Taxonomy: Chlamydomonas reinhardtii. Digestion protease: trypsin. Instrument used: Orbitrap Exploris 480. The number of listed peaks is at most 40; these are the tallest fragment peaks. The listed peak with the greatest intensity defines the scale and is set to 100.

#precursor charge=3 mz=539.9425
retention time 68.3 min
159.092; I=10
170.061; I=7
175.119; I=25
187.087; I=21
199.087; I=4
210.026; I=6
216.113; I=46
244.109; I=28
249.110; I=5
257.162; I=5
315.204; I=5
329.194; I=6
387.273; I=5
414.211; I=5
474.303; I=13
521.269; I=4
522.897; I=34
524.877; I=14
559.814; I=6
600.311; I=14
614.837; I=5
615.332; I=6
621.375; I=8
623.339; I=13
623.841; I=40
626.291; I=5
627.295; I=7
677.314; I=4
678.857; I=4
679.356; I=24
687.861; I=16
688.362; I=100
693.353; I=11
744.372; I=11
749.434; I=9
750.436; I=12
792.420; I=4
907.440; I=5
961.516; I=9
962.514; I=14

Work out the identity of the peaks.
a2 216.11; b2 244.11; y1 175.12; y12-NH3(2+) 679.36; y12(2+) 687.86; y4 474.30; y11(2+) 623.34; imm(W) 159.09; y9 961.52; y7 749.43; y5 621.38; internal-EQR 414.21; y3 387.27; y2-NH3 257.16; y12-H2O(2+) 678.86

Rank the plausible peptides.
GWEQRPDGAFSLVR, very strong

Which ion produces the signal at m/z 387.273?
The m/z 387.273 peak is y3, meaning the last 3 residues (LVR), charge 1+.

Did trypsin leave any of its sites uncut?
There are none.

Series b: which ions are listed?
b2.